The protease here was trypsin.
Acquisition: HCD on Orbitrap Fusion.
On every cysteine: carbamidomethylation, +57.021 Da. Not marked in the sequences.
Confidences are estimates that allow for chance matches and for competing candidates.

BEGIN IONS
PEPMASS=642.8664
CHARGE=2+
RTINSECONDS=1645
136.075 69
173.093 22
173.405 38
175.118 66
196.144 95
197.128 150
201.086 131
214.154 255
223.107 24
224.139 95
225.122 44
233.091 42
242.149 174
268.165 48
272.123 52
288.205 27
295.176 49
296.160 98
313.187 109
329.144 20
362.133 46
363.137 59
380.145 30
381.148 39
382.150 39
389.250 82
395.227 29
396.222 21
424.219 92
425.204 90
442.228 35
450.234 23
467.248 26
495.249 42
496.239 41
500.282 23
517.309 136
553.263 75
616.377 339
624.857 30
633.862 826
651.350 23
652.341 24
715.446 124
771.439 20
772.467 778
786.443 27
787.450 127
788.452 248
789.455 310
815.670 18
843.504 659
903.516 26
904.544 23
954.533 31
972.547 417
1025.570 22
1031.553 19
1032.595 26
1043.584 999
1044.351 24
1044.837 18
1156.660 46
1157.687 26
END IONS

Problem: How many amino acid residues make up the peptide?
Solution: The peptide is 12 residues long.

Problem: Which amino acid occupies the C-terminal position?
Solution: Residue: arginine (R).

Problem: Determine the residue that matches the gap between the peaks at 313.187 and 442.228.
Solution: The step is 129.041; glutamate (E) has residue mass 129.043 and matches it.

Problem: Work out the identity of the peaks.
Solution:
internal AE-CO	173.093
y1	175.118
internal AE	201.086
a2	214.154
b2-H2O	224.139
b2-NH3	225.122
b2	242.149
internal AEA	272.123
y2	288.205
b3-H2O	295.176
b3-NH3	296.160
b3	313.187
internal AEAG	329.144
y3	389.250
b4-H2O	424.219
b4-NH3	425.204
b4	442.228
b5-NH3	496.239
y4-NH3	500.282
y4	517.309
b6-NH3	553.263
y5	616.377
precursor-H2O(2+)	633.862
b7-H2O	651.350
y6	715.446
y7	772.467
y8	843.504
y9-H2O	954.533
y9	972.547
y10-H2O	1025.570
y10	1043.584
y11	1156.660

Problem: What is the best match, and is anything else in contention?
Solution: QLAEAGVVQTIR
Confidence in the match: 0.99
Next best: none

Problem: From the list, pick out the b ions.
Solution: b2, b3 and b4.

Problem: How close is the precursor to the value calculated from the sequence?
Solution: -1.2 ppm, based on a calculated m/z of 642.8672.

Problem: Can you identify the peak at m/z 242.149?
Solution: What appears at m/z 242.149 is b2, namely the first 2 residues (QL), charge 1+.